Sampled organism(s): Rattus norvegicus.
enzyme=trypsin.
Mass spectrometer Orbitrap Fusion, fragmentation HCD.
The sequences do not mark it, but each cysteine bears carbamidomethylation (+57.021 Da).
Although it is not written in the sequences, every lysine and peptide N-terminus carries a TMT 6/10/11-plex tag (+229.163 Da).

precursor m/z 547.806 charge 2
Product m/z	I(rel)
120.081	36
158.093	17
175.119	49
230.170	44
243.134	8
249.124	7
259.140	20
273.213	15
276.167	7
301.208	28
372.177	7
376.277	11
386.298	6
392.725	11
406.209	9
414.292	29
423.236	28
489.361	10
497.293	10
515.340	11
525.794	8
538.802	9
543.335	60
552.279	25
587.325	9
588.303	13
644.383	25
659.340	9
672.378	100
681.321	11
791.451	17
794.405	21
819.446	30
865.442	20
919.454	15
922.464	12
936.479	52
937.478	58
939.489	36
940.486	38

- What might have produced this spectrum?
  ALEEFTR, almost certain, 99%

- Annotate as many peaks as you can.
  * 120.081 = immonium F
* 158.093 = y1-NH3
* 175.119 = y1
* 230.170 = tag ion
* 243.134 = int LE
* 249.124 = int FT
* 259.140 = y2-NH3
* 273.213 = a1
* 276.167 = y2
* 301.208 = b1
* 372.177 = int LEE
* 386.298 = a2
* 406.209 = y3-NH3
* 414.292 = b2
* 423.236 = y3
* 515.340 = a3
* 538.802 = prec-H2O^2+
* 543.335 = b3
* 552.279 = y4
* 644.383 = a4
* 672.378 = b4
* 681.321 = y5
* 791.451 = a5
* 794.405 = y6
* 819.446 = b5

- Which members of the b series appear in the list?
  b1, b2, b3, b4 and b5.

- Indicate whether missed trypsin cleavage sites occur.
  There are none.

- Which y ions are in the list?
  y1, y2, y3, y4, y5 and y6.

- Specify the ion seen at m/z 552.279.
  Ion: y4. m/z: 552.279. Corresponds to the last 4 residues (EFTR), charge 1+.